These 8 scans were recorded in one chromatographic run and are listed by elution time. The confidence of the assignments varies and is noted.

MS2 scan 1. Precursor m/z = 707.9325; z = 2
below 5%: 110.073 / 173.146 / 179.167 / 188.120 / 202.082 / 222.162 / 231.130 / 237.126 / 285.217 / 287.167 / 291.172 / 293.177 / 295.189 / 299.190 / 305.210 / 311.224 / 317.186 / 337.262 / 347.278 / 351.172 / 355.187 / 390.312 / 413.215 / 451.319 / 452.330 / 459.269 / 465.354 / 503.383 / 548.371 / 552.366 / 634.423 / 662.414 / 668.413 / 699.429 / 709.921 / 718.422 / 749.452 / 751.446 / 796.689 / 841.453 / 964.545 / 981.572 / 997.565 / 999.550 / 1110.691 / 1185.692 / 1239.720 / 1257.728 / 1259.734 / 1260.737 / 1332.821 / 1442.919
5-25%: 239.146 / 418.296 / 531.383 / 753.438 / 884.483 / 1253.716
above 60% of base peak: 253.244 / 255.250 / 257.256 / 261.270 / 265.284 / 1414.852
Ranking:
#1 [TMTpro]-LIMSNTK[TMTpro] | 75%
#2 [TMTpro]-LLMSNTK[TMTpro] | 15%
Peaks accounted for, assuming the first:
b1: 418.296
y1: 451.319
a2: 503.383
b2: 531.383
y2: 552.366
a3: 634.423
b3: 662.414
b4: 749.452
y4: 753.438
y5: 884.483
b6: 964.545
y6: 997.565
precursor: 1414.852

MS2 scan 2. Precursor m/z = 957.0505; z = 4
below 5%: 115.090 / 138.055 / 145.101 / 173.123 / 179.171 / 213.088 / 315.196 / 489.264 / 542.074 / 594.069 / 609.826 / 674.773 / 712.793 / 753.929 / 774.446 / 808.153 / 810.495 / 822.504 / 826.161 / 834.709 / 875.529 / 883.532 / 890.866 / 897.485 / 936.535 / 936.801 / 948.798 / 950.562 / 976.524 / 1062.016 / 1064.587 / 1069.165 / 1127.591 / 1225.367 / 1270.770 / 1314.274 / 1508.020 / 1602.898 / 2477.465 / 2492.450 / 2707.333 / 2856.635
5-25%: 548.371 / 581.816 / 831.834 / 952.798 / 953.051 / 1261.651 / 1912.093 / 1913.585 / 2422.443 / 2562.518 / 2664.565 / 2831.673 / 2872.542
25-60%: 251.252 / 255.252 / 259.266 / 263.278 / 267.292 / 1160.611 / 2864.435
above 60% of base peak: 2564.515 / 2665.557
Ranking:
#1 [TMTpro]-K[TMTpro]LPQK[TMTpro]PTTLTNGETAATPSPDSEPK[TMTpro] | 90%
Monoisotopic mass: 3824.1678 Da; Share of listed intensity explained: 41%; Bonds covered: 7 of 24
Peaks accounted for:
int PD: 213.088
y2: 548.371
b14³⁺: 808.153
b15³⁺: 831.834
b19³⁺: 950.562
precursor-NH3⁴⁺: 952.798
precursor-NH3⁴⁺ isotope: 953.051
y6: 976.524
y8: 1160.611
y9: 1261.651
b5: 1508.020
b14: 2422.443
b16: 2564.515
b17: 2665.557

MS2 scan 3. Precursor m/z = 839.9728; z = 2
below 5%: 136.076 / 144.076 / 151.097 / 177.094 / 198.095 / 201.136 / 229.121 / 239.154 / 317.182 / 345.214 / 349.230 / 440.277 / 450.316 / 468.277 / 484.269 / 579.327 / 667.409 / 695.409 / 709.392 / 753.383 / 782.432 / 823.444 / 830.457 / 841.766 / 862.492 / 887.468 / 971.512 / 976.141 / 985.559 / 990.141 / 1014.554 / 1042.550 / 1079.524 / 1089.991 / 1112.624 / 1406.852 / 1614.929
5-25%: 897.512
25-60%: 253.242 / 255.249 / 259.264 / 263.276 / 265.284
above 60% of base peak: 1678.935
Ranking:
#1 [TMTpro]-YVQSPYWK[TMTpro] | 90%
Monoisotopic mass: 1677.9376 Da; Share of listed intensity explained: 34%; Bonds covered: 4 of 7
Peaks accounted for:
imm(Y): 136.076
a1: 440.277
b1: 468.277
y5-NH3²⁺: 484.269
a3: 667.409
b3: 695.409
b4: 782.432
y4: 897.512
a6: 1014.554
b6: 1042.550
precursor: 1678.935

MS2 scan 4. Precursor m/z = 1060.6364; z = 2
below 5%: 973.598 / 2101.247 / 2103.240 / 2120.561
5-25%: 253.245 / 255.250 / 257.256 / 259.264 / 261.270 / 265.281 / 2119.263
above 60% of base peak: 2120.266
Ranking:
#1 [TMTpro]-NLNTLLLNNNQIK[TMTpro] | 60%
Peaks accounted for:
b6: 973.598
precursor: 2120.266

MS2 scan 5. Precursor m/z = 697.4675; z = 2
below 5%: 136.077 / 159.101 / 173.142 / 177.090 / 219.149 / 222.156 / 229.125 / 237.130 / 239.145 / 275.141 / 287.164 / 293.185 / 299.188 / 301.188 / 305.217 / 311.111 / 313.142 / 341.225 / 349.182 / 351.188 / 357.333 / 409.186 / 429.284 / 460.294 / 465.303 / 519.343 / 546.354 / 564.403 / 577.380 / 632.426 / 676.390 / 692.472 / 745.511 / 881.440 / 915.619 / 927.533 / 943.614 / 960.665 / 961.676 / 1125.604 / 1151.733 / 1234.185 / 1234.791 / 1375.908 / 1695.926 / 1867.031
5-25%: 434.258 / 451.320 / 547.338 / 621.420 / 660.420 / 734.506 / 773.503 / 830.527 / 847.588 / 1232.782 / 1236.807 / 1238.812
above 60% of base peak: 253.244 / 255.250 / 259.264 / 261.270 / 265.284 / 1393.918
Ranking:
#1 [TMTpro]-EILLGLK[TMTpro] | 90%
Monoisotopic mass: 1392.9201 Da; Share of listed intensity explained: 23%; Bonds covered: 6 of 6
Peaks accounted for:
b1: 434.258
y1: 451.320
a2: 519.343
b2: 547.338
y2: 564.403
y3: 621.420
a3: 632.426
b3: 660.420
y4: 734.506
a4: 745.511
b4: 773.503
b5: 830.527
y5: 847.588
a6: 915.619
b6: 943.614
y6: 960.665
precursor: 1393.918

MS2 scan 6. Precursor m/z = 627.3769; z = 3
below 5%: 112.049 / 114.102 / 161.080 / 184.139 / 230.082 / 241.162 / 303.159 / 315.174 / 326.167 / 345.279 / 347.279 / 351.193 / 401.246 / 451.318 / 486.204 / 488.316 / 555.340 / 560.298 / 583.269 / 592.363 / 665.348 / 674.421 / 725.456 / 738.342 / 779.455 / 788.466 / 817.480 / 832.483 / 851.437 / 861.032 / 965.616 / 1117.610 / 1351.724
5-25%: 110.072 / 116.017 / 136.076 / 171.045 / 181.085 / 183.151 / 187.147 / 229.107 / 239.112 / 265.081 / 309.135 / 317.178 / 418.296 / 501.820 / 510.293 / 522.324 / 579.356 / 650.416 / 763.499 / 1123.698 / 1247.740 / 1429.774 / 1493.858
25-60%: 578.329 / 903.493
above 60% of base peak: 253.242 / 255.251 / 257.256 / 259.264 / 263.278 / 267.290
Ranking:
#1 [TMTpro]-LC[Carbamidomethyl]PIDITLAQK[TMTpro] | 90%
Monoisotopic mass: 1879.1098 Da; Share of listed intensity explained: 13%; Bonds covered: 7 of 10
Peaks accounted for:
b1: 418.296
y1: 451.318
b2: 578.329
y3: 650.416
y4: 763.499
b4: 788.466
b5: 903.493

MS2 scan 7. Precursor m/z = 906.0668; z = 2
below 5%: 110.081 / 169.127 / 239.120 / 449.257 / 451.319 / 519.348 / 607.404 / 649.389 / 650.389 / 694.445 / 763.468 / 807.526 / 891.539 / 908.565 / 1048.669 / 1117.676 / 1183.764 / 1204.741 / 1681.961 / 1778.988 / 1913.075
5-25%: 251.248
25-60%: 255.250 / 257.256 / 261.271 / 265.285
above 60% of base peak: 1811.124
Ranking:
#1 [TMTpro]-TLMIQLLSGVK[TMTpro] | 90%
Monoisotopic mass: 1810.1247 Da; Share of listed intensity explained: 45%; Bonds covered: 8 of 10
Peaks accounted for:
y1: 451.319
b2: 519.348
y3: 607.404
b3: 650.389
y4: 694.445
b4: 763.468
y5: 807.526
b5: 891.539
y7: 1048.669
b7: 1117.676
b8: 1204.741
precursor: 1811.124

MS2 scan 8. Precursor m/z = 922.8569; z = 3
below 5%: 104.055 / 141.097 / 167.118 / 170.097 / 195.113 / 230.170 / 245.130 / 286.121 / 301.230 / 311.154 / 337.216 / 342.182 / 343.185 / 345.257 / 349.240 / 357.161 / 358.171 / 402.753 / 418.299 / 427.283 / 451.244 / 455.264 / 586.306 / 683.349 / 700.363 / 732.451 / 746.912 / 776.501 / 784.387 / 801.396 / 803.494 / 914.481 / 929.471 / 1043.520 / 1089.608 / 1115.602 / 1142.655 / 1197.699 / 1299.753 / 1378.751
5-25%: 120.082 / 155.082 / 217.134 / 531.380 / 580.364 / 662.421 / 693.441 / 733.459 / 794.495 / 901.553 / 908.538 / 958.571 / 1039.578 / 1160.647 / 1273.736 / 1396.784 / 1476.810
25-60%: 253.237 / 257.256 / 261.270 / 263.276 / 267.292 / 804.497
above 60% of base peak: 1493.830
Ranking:
#1 [TMTpro]-ILMAAPGMAIPPFIMNTLEK[TMTpro] | 99%
Monoisotopic mass: 2765.5543 Da; Share of listed intensity explained: 66%; Bonds covered: 16 of 19
Peaks accounted for:
imm(M): 104.055
imm(F): 120.082
int PG: 155.082
int PP-CO: 167.118
int PP: 195.113
int LM: 245.130
int PGM: 286.121
int PPF: 342.182
int APGM: 357.161
b1: 418.299
int IPPF: 455.264
b2: 531.380
y2: 580.364
int PPFIM: 586.306
b3: 662.421
y3: 693.441
b4: 733.459
a5: 776.501
y4: 794.495
b5: 804.497
b6: 901.553
y5: 908.538
b7: 958.571
y6: 1039.578
b8: 1089.608
b9: 1160.647
b10: 1273.736
y9: 1396.784
y10-NH3: 1476.810
y10: 1493.830

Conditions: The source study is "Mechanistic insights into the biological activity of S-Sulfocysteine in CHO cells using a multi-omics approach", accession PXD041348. Taxon: Cricetulus griseus. The study examines how S-sulfocysteine, a cysteine derivative used in feeds, is taken up and metabolized by antibody-producing CHO-K1 GS cells during a fed-batch process. Cells fed cysteine or S-sulfocysteine were sampled over culture days for metabolomics and TMT-based proteomics. These runs are high-pH fractions of one TMT-multiplexed day-10 proteome sample. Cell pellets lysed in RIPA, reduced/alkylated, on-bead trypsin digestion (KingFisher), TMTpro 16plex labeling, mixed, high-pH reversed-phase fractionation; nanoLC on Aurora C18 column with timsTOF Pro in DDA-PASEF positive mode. Sample conditions: run type: fraction series; strain: CHO-K1 GS; material: cells; extract: tryptic peptides, high pH reversed-phase fraction; fraction: fraction 4. Protease used: trypsin. The instrument in this experiment was timsTOF Pro.